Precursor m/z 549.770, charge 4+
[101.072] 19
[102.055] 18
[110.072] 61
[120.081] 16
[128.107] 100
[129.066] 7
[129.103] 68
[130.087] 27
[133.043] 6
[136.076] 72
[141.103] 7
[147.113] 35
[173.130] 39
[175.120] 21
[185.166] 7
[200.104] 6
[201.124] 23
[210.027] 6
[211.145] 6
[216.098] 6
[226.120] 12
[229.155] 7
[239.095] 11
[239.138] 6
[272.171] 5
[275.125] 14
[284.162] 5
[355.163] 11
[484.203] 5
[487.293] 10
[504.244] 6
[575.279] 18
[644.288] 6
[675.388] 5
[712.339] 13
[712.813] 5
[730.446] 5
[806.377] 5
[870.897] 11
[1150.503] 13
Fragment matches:
| m/z | ion |
|---|---|
| 147.11 | y1 |
| 504.24 | y5 |
| 575.28 | y6 |
| 712.34 | y7 |
| 1150.50 | y10 |
| 644.29 | y11^2 |
| 712.81 | y12^2 |
| 129.10 | y1-18 |
| 130.09 | y1-17 |
| 239.14 | b2-18 |
| 128.11 | a1 |
| 229.16 | a2 |
| 101.07 | int AG-28 |
| 129.07 | int AG |
| 173.13 | int TV-28 |
| 201.12 | int TV |
| 275.13 | int HH |
| 102.06 | immonium E |
| 110.07 | immonium H |
Best match: [+42.0106]-LTTVLTTHHHWDHAGGNEK
Conf.: 90%
Alternatives: none
Calculated monoisotopic mass: 2195.0508 Da
Backbone bonds with an ion: 7 of 18
Protein match: Hydroxyacylglutathione hydrolase, mitochondrial (HAGH, Q16775)
Location: 95-113
Organism: Homo sapiens
Measured neutral mass: 2195.051 Da

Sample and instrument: Species sampled: Homo sapiens. Experimental condition: material: ejaculated spermatozoa. The proteins were cleaved with trypsin. The spectra were recorded with HCD fragmentation.